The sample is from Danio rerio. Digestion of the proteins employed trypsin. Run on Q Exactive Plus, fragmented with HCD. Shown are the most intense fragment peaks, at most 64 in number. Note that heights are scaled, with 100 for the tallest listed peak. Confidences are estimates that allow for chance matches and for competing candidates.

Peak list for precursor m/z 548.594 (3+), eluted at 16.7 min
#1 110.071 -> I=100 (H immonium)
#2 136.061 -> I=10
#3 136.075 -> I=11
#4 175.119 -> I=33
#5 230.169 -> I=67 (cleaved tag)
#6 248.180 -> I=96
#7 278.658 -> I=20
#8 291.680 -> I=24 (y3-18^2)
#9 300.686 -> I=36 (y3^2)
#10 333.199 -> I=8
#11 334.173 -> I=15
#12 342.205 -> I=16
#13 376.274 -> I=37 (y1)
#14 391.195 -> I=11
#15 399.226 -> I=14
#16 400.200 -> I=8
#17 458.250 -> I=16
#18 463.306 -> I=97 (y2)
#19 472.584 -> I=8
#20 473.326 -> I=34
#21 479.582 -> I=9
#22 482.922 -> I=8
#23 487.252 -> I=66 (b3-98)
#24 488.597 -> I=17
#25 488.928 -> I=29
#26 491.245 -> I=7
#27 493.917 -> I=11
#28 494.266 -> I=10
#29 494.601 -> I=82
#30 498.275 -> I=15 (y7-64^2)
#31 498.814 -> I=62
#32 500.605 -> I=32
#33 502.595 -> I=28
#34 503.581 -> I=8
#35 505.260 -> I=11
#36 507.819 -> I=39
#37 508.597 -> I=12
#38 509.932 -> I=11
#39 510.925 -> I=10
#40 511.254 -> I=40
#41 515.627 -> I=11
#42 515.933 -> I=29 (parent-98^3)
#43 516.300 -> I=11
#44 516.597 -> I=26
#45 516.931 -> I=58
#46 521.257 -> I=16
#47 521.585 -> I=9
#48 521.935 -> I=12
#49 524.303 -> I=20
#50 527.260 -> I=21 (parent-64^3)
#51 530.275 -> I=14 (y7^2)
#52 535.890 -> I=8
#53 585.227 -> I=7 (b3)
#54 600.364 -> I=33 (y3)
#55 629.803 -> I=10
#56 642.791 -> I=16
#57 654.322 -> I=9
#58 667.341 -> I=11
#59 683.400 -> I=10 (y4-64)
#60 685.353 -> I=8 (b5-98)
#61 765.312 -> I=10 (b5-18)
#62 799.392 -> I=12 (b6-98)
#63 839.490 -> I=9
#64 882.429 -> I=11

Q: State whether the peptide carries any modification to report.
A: Yes, the peptide has a TMT 6/10/11-plex tag on the N-terminus, phosphorylation on S3, oxidation on M7 and a TMT 6/10/11-plex tag on K10.

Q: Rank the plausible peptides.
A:
1) [TMT6plex]-GMS[Phospho]PTNM[Oxidation]HSK[TMT6plex] [very strong]

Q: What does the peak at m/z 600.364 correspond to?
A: The ion y3 accounts for m/z 600.364: the last 3 residues (HSK), charge 1+.